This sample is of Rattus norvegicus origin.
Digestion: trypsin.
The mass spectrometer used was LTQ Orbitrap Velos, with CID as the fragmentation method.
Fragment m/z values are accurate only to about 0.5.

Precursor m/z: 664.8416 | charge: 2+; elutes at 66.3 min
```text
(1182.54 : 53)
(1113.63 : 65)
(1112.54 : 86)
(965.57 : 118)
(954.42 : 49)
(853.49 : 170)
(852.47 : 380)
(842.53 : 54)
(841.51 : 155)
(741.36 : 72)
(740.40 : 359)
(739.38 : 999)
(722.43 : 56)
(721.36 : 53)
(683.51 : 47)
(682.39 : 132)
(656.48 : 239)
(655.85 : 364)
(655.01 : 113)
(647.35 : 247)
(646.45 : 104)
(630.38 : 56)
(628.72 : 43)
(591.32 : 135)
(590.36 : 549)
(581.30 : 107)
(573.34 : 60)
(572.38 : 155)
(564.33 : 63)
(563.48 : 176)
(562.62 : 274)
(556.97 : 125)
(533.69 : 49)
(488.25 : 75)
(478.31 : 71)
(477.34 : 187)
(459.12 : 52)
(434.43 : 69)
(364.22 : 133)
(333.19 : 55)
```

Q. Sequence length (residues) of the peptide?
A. A total of 12 residues.

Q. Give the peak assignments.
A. 739.38 = y7, 590.36 = b5, 852.47 = y8, 655.85 = prec-H2O++, 740.40 = y7 13C, 647.35 = b6, 477.34 = b4, 853.49 = y8 13C, 572.38 = b5-H2O, 591.32 = b5 13C, 364.22 = b3, 682.39 = y6, 556.97 = y10++, 965.57 = y9, 581.30 = y5, 1112.54 = y10, 478.31 = b4 13C, 434.43 = y4, 1113.63 = y10 13C, 722.43 = y7-NH3, 630.38 = b6-NH3, 333.19 = y3, 721.36 = y7-H2O, 1182.54 = b11, 459.12 = b4-H2O, 683.51 = y6 13C

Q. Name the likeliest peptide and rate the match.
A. SEFLLGTFTGEK
Est. probability: 99%

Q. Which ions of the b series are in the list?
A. b3, b4, b5, b6 and b11.